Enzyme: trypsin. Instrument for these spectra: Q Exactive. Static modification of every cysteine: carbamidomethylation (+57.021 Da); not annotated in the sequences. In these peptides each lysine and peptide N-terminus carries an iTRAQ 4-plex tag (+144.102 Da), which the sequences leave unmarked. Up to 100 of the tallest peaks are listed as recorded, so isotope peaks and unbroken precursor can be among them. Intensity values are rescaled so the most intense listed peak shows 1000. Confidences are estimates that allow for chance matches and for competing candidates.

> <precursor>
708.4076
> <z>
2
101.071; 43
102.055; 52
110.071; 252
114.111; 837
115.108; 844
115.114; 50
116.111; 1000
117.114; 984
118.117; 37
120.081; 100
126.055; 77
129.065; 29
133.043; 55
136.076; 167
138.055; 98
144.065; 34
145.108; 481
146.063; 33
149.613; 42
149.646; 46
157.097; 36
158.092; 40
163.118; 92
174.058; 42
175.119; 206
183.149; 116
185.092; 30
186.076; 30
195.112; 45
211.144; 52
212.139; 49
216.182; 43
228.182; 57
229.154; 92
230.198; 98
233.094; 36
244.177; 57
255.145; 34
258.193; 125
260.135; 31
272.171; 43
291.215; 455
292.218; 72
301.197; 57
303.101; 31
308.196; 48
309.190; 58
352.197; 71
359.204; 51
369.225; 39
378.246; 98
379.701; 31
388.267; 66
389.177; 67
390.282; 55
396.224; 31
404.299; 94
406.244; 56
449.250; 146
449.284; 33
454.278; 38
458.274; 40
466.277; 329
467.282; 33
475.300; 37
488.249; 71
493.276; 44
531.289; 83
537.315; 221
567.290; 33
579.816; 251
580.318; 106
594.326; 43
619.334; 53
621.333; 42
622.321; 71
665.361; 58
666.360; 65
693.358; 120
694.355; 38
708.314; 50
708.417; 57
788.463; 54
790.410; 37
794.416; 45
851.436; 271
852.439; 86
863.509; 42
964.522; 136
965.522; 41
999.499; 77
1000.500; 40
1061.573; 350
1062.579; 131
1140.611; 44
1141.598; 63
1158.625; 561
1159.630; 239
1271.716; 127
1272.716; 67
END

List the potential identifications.
#1 LPPLGQEAPPPR | confident

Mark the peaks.
101.071 (imm(Q)); 102.055 (imm(E)); 114.111 (reporter ion); 115.108 (reporter ion); 115.114 (reporter ion); 116.111 (reporter ion); 117.114 (reporter ion); 118.117 (reporter ion 13C); 145.108 (tag ion); 158.092 (y1-NH3); 175.119 (y1); 230.198 (a1); 255.145 (y2-NH3); 258.193 (b1); 272.171 (y2); 308.196 (internal-PPL); 352.197 (y3-NH3); 369.225 (y3); 396.224 (internal-PLGQ); 449.250 (y4-NH3); 466.277 (y4); 467.282 (y4 13C); 493.276 (internal-PPLGQ); 531.289 (y10^2); 537.315 (y5); 579.816 (y11^2); 580.318 (y11^2 13C); 622.321 (internal-PPLGQE); 666.360 (y6); 794.416 (y7); 851.436 (y8); 852.439 (y8 13C); 964.522 (y9); 965.522 (y9 13C); 1061.573 (y10); 1062.579 (y10 13C); 1140.611 (y11-H2O); 1141.598 (y11-NH3); 1158.625 (y11); 1159.630 (y11 13C)

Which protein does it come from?
Patched domain-containing protein 3 (Ptchd3, Q0EEE2), residues 58 to 69.

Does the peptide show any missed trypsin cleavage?
Count: 0.